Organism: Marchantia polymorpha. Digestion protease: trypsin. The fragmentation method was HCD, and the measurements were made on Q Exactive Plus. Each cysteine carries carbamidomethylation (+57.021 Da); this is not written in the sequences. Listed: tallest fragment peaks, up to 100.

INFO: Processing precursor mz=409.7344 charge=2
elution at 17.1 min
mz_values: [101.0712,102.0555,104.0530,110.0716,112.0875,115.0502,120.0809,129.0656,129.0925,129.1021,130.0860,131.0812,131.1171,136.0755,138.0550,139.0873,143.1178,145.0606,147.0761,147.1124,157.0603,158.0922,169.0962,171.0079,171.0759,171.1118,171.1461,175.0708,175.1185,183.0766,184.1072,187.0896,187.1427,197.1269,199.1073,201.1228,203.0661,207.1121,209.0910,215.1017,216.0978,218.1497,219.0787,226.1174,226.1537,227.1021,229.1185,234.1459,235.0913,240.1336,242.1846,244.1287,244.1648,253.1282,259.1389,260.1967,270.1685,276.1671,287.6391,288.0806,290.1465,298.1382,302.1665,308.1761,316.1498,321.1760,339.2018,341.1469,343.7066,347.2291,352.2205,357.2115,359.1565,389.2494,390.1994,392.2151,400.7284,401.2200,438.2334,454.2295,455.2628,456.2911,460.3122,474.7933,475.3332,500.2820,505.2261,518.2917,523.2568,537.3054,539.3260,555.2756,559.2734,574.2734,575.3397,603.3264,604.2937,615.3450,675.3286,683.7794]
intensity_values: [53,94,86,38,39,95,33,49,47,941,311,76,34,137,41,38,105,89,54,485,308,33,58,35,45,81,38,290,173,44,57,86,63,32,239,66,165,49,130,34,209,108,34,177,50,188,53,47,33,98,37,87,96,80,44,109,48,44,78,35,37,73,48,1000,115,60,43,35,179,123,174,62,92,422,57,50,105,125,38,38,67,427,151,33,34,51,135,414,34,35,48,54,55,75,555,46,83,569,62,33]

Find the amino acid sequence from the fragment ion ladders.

The precursor has m/z 409.7344 and charge 2+, which gives a neutral mass of 817.454 Da.

Reading the y ions from the C-terminus, with water plus a proton (19.018) as the start:
y1 147.1124: +128.0946 = K
y2 260.1967: +113.0843 = L/I
y3 347.2291: +87.0324 = S
y4 460.3122: +113.0831 = L/I
y5 575.3397: +115.0275 = D
Step from the final y ion to the whole peptide (MH+): 243.12 = tentatively D + K, or R + S, order unknown

b ions: N-terminus first, starting mass one proton (1.007):
b2 244.1287: +243.1214 = tentatively D + K, or R + S, order unknown
b3 359.1565: +115.0278 = D
b5 559.2734: +200.1169 = tentatively L/I + S, or T + V, order unknown
Last b ion to whole peptide (MH+, less water): 241.18 = tentatively K + L/I, order unknown

These steps get as far as <gap 243.1214>DLSLK, leaving the gaps open. Leu and Ile weigh the same, so both are written L.

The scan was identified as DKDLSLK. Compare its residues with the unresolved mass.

243.1214 = DK (calculated 243.122)
Whole peptide: calculated 817.455 Da, measured 817.454.

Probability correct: 99%
Peak identities:
147.1124 → y1
260.1967 → y2
347.2291 → y3
460.3122 → y4
575.3397 → y5
352.2205 → y6^2+
244.1287 → b2
359.1565 → b3
559.2734 → b5
129.1021 → y1-H2O
130.0860 → y1-NH3
242.1846 → y2-H2O
343.7066 → y6-NH3^2+
226.1174 → b2-H2O
227.1021 → b2-NH3
341.1469 → b3-H2O
454.2295 → b4-H2O
400.7284 → precursor-H2O^2+
401.2200 → precursor-NH3^2+
298.1382 → internal DLS-H2O
316.1498 → internal DLS
357.2115 → internal KDL